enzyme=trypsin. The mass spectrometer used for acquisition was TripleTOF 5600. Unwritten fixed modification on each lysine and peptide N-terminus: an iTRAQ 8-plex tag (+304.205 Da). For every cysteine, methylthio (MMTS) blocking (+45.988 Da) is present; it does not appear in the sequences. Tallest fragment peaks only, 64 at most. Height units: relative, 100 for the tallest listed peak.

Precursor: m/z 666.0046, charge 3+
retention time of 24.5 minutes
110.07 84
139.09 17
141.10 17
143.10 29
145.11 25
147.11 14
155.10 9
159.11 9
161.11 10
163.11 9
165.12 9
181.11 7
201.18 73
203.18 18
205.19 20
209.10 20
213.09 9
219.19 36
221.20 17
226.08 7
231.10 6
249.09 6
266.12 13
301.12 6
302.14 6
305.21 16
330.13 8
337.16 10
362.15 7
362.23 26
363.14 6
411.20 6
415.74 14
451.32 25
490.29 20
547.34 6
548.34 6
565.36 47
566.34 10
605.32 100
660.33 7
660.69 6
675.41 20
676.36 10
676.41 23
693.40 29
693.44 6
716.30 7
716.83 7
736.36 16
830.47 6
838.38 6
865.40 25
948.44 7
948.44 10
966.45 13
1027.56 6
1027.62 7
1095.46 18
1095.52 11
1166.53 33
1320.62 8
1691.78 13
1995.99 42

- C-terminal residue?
  Lysine (K).

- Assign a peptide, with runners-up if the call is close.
  GQDMETEAHQNK (very high, 99%)

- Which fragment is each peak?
  451.32 [y1] | 565.36 [y2] | 830.47 [y4] | 415.74 [y4++] | 362.23 [b1] | 490.29 [b2] | 605.32 [b3] | 736.36 [b4] | 865.40 [b5] | 966.45 [b6] | 1166.53 [b8] | 548.34 [y2-NH3] | 948.44 [b6-H2O] | 660.33 [precursor-NH3+++] | 1995.99 [precursor] | 110.07 [imm. H] | 305.21 [intact tag]

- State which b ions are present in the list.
  b1, b2, b3, b4, b5, b6 and b8.